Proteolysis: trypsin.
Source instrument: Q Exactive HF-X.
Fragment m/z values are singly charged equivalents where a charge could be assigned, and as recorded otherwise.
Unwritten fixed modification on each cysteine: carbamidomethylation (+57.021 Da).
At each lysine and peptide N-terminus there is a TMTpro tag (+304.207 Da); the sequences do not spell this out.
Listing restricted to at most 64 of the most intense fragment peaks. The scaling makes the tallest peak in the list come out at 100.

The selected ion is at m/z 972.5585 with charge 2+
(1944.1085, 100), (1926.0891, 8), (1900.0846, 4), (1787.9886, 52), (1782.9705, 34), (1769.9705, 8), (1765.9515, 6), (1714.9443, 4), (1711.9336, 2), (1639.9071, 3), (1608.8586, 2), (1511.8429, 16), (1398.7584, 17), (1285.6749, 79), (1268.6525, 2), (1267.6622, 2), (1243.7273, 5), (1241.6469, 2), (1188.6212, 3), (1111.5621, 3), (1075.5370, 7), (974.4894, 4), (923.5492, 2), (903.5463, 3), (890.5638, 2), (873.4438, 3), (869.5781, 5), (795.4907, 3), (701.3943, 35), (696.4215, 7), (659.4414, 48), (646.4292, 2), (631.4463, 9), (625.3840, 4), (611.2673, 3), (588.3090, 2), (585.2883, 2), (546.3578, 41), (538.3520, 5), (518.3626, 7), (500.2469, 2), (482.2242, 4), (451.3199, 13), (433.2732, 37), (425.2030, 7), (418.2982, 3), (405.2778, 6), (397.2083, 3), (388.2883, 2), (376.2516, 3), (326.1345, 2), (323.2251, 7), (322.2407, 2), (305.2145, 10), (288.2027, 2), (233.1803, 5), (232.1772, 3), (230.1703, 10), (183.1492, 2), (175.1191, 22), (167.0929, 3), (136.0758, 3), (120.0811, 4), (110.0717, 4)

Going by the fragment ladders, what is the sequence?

For precursor m/z 972.5585 and charge 2+: neutral mass 1943.102 Da.

The y series is read from the C-terminus and starts from water plus a proton (19.018):
y1 175.1191: +156.1013 = R
y(n) 588.3090: +413.1899 = an unresolved gap
y(n) 701.3943: +113.0853 = L/I
y(n) 873.4438: +172.0495 = possibly D + G
y(n) 974.4894: +101.0456 = T
y(n) 1075.5370: +101.0476 = T
y(n) 1188.6212: +113.0842 = L/I
y(n) 1285.6749: +97.0537 = P
y(n) 1398.7584: +113.0835 = L/I
y(n) 1511.8429: +113.0845 = L/I
Delta mass, final y ion to intact peptide (MH+): 432.27 = Q with the terminal +304.21

b ions: N-terminus first, starting mass one proton (1.007):
b1 433.2732: +432.2659 = Q with the terminal +304.21
b2 546.3578: +113.0846 = L/I
b3 659.4414: +113.0836 = L/I
b5 869.5781: +210.1367 = possibly L/I + P
b(n) 1243.7273: +374.1492 = an unresolved gap

Putting the steps together: QLLPLTT(172.0495 Da)L(413.1899 Da)R. This is not a full sequence. Read L as L or I.

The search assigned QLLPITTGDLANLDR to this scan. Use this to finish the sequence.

172.0495 = GD (calculated 172.048)
413.1899 = ANLD (calculated 413.191)
The peptide's calculated mass is 1943.101 Da.

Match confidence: 99%
Fragment assignments: 175.1191 = y1 +R | 588.3090 = y5 | 701.3943 = y6 +L | 873.4438 = y8 +GD | 974.4894 = y9 +T | 1075.5370 = y10 +T | 1188.6212 = y11 +I | 1285.6749 = y12 +P | 1398.7584 = y13 +L | 1511.8429 = y14 +L | 433.2732 = b1 +Q | 546.3578 = b2 +L | 659.4414 = b3 +L | 869.5781 = b5 +PI | 1243.7273 = b9 | 500.2469 = y4-NH3 | 1267.6622 = y12-H2O | 1268.6525 = y12-NH3 | 405.2778 = a1 | 518.3626 = a2 | 631.4463 = a3 | 1944.1085 = precursor | 585.2883 = int. PITTGD | 305.2145 = cleaved tag